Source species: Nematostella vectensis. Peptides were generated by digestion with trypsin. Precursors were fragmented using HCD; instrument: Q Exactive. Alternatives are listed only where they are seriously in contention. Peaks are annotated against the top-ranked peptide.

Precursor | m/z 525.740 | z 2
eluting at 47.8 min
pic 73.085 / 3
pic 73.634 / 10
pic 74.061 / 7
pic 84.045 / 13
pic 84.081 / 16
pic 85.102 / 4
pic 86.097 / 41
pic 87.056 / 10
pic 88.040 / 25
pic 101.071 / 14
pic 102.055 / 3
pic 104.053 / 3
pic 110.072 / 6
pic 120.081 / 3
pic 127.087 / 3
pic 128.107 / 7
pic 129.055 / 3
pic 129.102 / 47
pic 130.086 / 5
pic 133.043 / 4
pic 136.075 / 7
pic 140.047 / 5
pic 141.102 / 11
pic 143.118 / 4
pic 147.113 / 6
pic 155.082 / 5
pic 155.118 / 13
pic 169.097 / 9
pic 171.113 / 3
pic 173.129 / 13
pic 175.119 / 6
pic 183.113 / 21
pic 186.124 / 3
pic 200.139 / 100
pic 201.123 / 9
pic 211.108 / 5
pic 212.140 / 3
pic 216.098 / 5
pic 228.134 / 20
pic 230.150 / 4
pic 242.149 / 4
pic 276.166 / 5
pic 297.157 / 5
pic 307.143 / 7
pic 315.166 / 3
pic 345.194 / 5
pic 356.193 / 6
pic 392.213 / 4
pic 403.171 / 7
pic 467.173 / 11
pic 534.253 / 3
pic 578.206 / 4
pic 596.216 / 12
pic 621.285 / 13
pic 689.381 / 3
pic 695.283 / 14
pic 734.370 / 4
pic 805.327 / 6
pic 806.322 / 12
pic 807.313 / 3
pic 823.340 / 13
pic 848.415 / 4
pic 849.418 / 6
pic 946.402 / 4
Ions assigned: imm. E-H2O at 84.05; imm. K-NH3 at 84.08; imm. L/I at 86.10; a1 at 87.06; imm. Q at 101.07; imm. E at 102.06; y1-H2O at 129.10; y1-NH3 at 130.09; imm. C(cam) at 133.04; y1 at 147.11; a2 at 200.14; b2-NH3 at 211.11; b2 at 228.13; int. IQ at 242.15; y2 at 307.14; b3 at 356.19; y6-H2O^2+ at 403.17; y3 at 467.17; y4-H2O at 578.21; y4 at 596.22; y5 at 695.28; y6-H2O at 805.33; y6-NH3 at 806.32; y6 at 823.34
Putative IDs:
1. NIQVEC[Carbamidomethyl]C[Carbamidomethyl]K (very high, 99%)
Modifications: carbamidomethylation on C6 and carbamidomethylation on C7 | Explained intensity: 60% | Bond coverage: 6 of 7 | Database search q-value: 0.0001 | Source protein: Nucleosome assembly protein 1-like 1 (NEMVEDRAFT_v1g236778, A7RZK7) | Protein positions: 72-79 | Organism: Nematostella vectensis | Observed mass: 1049.465 Da | Stretches of unproven order: N1-I2
Probably mixed in: VTNLSEETR/2 at m/z 524.77, with y1 at 175.12; b2 at 201.12; y2 at 276.17; b3 at 315.17; y4 at 534.25; y5 at 621.29; y6 at 734.37; y7 at 848.42